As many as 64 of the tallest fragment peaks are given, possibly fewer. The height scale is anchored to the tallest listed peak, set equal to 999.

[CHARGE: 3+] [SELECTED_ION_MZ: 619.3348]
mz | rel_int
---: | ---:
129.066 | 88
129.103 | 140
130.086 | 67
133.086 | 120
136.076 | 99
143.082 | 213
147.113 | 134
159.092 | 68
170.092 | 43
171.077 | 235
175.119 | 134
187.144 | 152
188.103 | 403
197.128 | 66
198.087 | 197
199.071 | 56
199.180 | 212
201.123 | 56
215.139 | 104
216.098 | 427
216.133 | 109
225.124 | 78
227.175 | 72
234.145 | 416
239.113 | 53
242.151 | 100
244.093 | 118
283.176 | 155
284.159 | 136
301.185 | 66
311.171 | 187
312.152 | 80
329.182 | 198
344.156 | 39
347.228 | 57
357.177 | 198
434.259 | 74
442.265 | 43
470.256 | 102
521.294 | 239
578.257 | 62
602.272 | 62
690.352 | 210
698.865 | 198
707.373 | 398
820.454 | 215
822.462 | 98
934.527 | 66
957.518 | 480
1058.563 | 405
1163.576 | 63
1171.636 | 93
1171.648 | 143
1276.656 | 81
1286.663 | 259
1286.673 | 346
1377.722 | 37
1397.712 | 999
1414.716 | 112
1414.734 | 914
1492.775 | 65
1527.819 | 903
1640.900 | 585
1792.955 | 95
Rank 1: NTLIQDLTHIWSSISK (99%)
Chemical formula: C83H134N22O26; Precursor error: -0.7 ppm; Intensity explained: 80%; Bonds covered: 14 of 15; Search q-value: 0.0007; Protein: GB1/RHD3-type G domain-containing protein (SEY1, A0A8S8ZF01); Location: 206-221; Observed mass: 1854.983 Da
Fragment matches: y1-H2O (129.10) | y1-NH3 (130.09) | y1 (147.11) | immonium W (159.09) | int TL-CO (187.14) | a2 (188.10) | int TL-H2O (197.13) | b2-H2O (198.09) | b2-NH3 (199.07) | int LI-CO (199.18) | int SI (201.12) | int TL (215.14) | b2 (216.10) | y2-H2O (216.13) | int LI (227.18) | y2 (234.15) | int TH (239.11) | int IQ (242.15) | int QD (244.09) | a3 (301.19) | b3-H2O (311.17) | b3-NH3 (312.15) | b3 (329.18) | y3 (347.23) | int IQD (357.18) | y4 (434.26) | b4 (442.27) | y8-H2O²⁺ (470.26) | y5 (521.29) | y6-NH3 (690.35) | y12-H2O²⁺ (698.87) | y6 (707.37) | y7 (820.45) | y8 (957.52) | y9 (1058.56) | y10 (1171.65) | y11 (1286.67) | y12-NH3 (1397.71) | y12 (1414.73) | y13 (1527.82) | y14 (1640.90)

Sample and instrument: Sample source (organism): Sordaria macrospora. Sample details: material: mycelium; medium: biomalt maize medium (BMM), liquid; time: 3 days growth; extract: anti-TagRFP-T pulldown, in-gel tryptic digest. Digestion: trypsin. Instrument used: Q Exactive HF. Fragment peaks have been charge-reduced to 1+ wherever their charge could be determined.